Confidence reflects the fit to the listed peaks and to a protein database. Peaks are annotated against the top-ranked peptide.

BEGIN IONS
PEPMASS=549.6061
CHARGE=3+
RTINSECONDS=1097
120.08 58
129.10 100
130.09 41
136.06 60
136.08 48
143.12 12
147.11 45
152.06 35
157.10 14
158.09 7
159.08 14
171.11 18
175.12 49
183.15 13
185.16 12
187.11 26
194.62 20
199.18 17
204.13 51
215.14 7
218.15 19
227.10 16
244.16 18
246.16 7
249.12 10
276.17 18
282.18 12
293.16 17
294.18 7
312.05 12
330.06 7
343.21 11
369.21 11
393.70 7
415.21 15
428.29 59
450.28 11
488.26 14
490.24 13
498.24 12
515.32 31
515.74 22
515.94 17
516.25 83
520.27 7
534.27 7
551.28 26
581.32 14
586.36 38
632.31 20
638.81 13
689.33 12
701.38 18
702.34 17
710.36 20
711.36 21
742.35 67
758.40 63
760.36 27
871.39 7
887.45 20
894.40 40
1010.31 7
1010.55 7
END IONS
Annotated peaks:
147.11	y1
218.15	y2
428.29	y4
515.32	y5
586.36	y6
701.38	y7
758.40	y8
887.45	y9
534.27	b4
760.36	b6
129.10	y1-H2O
130.09	y1-NH3
415.21	b3-H2O
516.25	b4-H2O
742.35	b6-H2O
871.39	b7-H2O
249.12	a2
282.18	PLA internal
369.21	ASPL internal
120.08	imm(F)
Sequence: EFRTPEEGDASPLAK
Estimated confidence: 0.99
Elemental formula: C71H111N19O26; Mass error: +1.0 ppm; Bond coverage: 9 of 14; Protein match: Mitochondrial-type Fe-S cluster assembly protein NFU (CCNA_00060, A0A0H3C5V1); Taxon: Caulobacter vibrioides

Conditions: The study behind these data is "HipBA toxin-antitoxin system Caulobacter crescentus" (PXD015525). In terms of species, the sample is from Caulobacter vibrioides NA1000. The study examines three hipBA toxin-antitoxin modules in Caulobacter crescentus and their role in antibiotic persistence and phosphorylation of aminoacyl-tRNA synthetases. These runs are an initial phosphoproteome of unstressed wild-type NA1000 in exponential growth, analysed as strong cation exchange fractions enriched for phosphopeptides. Cells lysed by pressure disruption, TCA/acetone protein precipitation, Lys-C/trypsin digestion, SCX fractionation, Fe-IMAC phosphopeptide enrichment; nano-LC C18 reversed phase, Q Exactive data-dependent MS/MS, positive mode. Recorded for this sample: strain: NA1000; material: cells; genotype: wild type; time: exponential phase; medium: PYE; extract: SCX fraction, IMAC phosphopeptide enrichment. Protease: trypsin. The instrument in this experiment was Q Exactive; ions were fragmented by HCD.